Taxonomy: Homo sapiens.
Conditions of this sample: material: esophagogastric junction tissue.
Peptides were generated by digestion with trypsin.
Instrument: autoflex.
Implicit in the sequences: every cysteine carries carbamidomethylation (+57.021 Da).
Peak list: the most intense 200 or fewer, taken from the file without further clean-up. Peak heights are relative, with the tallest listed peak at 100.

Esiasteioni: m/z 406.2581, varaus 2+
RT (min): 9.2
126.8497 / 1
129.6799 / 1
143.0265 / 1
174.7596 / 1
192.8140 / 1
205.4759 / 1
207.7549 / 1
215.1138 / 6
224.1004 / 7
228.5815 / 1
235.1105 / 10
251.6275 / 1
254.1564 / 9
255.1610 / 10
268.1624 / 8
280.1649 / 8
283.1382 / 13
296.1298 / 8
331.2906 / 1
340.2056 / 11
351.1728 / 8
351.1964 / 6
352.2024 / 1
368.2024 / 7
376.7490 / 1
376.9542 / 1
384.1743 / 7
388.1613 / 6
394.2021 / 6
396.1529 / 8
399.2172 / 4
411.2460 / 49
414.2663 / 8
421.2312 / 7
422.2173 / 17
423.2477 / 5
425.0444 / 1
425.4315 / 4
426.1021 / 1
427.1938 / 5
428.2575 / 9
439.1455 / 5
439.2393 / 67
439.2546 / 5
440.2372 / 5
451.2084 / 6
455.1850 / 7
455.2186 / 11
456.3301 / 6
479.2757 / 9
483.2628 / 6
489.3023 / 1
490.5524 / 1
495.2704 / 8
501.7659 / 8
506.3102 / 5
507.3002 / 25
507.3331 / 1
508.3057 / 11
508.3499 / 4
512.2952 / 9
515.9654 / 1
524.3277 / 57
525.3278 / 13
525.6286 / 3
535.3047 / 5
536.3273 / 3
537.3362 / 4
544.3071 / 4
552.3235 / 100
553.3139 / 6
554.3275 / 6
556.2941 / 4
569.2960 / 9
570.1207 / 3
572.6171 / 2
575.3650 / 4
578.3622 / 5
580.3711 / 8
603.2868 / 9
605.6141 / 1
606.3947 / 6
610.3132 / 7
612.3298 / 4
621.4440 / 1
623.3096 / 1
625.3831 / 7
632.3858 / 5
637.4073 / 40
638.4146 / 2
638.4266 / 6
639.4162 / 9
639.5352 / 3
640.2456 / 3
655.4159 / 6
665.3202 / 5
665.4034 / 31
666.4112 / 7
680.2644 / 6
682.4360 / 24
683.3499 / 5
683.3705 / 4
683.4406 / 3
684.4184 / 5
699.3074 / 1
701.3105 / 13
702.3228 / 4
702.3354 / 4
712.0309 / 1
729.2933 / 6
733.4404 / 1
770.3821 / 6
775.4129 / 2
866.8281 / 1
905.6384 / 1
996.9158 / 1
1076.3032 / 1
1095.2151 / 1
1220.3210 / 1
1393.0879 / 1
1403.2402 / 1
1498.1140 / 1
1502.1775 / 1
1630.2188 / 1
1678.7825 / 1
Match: RPNAILK
Estimated probability: 95%
Alternatives: -
Calculated monoisotopic mass: 810.5076 Da | Precursor error: -7.3 ppm | Matched intensity: 48% | Bond coverage: 6 of 6 | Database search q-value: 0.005 | From protein: MAP kinase-activated protein kinase 2 (MAPKAPK2, P49137) | Organism: Homo sapiens
Fragment ions:
b2: 254.1564
int(PNA): 283.1382
a3: 340.2056
b3-NH3: 351.1728
b3: 368.2024
a4: 411.2460
b4-H2O: 421.2312
b4-NH3: 422.2173
b4: 439.2393
a5: 524.3277
a5 M+1: 525.3278
b5-NH3: 535.3047
b5: 552.3235
a6: 637.4073
a6 M+1: 638.4146
y6: 655.4159
b6: 665.4034
b6 M+1: 666.4112